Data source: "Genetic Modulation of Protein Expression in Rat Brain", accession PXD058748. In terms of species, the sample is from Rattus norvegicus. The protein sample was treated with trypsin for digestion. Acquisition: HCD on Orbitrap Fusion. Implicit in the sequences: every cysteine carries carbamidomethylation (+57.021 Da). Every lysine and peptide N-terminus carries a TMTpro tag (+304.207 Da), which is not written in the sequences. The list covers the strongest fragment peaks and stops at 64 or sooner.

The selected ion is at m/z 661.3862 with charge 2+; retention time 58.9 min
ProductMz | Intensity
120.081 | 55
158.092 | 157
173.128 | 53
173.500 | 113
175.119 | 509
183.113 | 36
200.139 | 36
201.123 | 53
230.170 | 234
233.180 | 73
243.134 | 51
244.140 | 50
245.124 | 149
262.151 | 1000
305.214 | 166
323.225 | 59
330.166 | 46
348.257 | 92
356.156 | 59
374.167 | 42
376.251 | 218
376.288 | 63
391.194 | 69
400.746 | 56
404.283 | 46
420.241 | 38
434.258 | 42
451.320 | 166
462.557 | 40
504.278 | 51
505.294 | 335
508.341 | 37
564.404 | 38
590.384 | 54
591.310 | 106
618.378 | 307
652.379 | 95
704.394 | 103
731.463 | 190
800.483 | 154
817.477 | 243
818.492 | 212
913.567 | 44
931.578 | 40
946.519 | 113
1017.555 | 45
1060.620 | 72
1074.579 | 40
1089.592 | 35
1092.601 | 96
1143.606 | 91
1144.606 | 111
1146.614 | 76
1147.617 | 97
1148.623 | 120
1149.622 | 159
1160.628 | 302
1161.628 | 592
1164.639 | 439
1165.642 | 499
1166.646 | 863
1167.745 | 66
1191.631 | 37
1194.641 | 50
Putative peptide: AEILSLESR, 99%
Modified residues: only the fixed ones
Chemical formula: C51[13C]7H101N13[15N]2O19
Mass error: +0.4 ppm
Explained intensity: 50%
Observed mass: 1320.758 Da
Assignments: 175.119 is y1+ +R, 262.151 is y2+ +S, 391.194 is y3+ +E, 504.278 is y4+ +L, 591.310 is y5+ +S, 704.394 is y6+ +L, 817.477 is y7+ +I, 946.519 is y8+ +E, 376.251 is b1+ +A, 505.294 is b2+ +E, 618.378 is b3+ +I, 731.463 is b4+ +L, 818.492 is b5+ +S, 931.578 is b6+ +L, 1060.620 is b7+ +E, 158.092 is y1-NH3+, 244.140 is y2-H2O+, 245.124 is y2-NH3+, 374.167 is y3-NH3+, 800.483 is b5-H2O+, 913.567 is b6-H2O+, 348.257 is a1+, 590.384 is a3+, 652.379 is prec-H2O++, 173.128 is int LS-CO, 183.113 is int LS-H2O, 201.123 is int LS, 243.134 is int EI, 330.166 is int SLE, 305.214 is tag ion